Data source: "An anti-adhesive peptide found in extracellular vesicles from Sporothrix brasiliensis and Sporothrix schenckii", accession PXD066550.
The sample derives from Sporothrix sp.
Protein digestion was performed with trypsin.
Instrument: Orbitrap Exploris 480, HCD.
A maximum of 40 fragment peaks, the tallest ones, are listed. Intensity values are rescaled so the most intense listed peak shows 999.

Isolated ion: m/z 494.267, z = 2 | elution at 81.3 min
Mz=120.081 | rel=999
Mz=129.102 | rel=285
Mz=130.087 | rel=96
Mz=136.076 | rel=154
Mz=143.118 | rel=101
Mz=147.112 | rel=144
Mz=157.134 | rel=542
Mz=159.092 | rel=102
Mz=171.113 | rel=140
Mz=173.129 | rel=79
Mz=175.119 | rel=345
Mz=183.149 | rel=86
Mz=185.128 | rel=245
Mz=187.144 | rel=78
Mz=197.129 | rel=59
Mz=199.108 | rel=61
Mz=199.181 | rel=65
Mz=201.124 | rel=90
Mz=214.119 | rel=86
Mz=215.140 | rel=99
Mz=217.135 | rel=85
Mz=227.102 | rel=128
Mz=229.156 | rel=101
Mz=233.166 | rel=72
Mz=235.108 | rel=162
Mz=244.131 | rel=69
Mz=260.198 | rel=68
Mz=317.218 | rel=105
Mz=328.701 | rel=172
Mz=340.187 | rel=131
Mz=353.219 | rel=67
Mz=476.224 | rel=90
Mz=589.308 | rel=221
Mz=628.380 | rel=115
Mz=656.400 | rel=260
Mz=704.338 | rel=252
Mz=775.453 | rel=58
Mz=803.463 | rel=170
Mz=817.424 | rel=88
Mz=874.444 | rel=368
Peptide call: LGIDLWDR 0.99
Formula: C45H70N12O13
Monoisotopic mass: 986.5185 Da
Cleavages seen: 6 of 7
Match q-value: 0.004
Explained peaks:
a2: 143.118
imm. W: 159.092
b2: 171.113
y1: 175.119
y3: 476.224
y4: 589.308
y5: 704.338
y6: 817.424
y7: 874.444